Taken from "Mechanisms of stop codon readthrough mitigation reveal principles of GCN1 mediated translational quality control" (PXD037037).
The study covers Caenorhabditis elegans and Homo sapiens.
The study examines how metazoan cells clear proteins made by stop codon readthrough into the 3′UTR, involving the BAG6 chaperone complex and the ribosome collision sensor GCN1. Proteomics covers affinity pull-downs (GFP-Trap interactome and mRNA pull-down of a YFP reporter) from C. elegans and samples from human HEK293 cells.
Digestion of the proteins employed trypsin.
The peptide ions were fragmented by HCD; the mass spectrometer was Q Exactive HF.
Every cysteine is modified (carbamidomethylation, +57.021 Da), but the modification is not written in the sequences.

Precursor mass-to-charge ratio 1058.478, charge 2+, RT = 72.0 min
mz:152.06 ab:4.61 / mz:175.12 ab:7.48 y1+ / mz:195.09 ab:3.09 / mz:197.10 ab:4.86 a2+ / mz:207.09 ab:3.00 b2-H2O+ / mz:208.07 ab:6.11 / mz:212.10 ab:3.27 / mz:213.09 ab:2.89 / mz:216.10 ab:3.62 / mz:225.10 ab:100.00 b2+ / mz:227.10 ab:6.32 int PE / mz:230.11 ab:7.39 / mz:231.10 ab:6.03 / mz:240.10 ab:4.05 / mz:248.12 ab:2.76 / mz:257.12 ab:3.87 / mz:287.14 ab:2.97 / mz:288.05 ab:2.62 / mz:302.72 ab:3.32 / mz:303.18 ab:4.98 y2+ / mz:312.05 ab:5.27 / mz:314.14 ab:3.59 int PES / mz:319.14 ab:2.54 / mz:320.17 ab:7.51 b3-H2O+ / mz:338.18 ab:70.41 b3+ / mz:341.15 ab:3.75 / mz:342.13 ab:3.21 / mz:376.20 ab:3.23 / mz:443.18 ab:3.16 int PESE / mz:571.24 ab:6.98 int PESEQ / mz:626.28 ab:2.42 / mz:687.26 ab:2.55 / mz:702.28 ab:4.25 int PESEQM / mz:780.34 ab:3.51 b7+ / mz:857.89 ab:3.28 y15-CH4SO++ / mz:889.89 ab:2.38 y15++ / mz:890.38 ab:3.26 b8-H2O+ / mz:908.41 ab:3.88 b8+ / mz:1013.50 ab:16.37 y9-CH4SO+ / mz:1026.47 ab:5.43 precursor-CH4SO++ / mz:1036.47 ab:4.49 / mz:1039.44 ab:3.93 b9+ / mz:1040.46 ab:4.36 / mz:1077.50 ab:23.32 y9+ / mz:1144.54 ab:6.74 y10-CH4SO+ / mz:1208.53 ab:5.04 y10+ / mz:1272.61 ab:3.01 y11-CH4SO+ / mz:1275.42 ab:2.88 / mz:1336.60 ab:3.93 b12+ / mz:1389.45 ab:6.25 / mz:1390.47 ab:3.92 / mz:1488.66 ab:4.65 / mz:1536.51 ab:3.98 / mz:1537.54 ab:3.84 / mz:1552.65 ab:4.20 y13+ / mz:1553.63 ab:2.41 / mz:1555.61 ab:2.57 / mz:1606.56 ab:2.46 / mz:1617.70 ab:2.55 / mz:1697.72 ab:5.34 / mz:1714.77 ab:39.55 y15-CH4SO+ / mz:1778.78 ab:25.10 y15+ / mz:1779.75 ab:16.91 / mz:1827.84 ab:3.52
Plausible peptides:
1. SHLPESEQMPSLNSM[+15.9949]EQR (80%)
2. SHLPESEQMP[+15.9949]SLNSMEQR (15%)
Protein match: Vitellogenin-2 (vit-2, P05690); Residues: 80-97; Organism: Caenorhabditis elegans; Precursor neutral mass: 2114.941 Da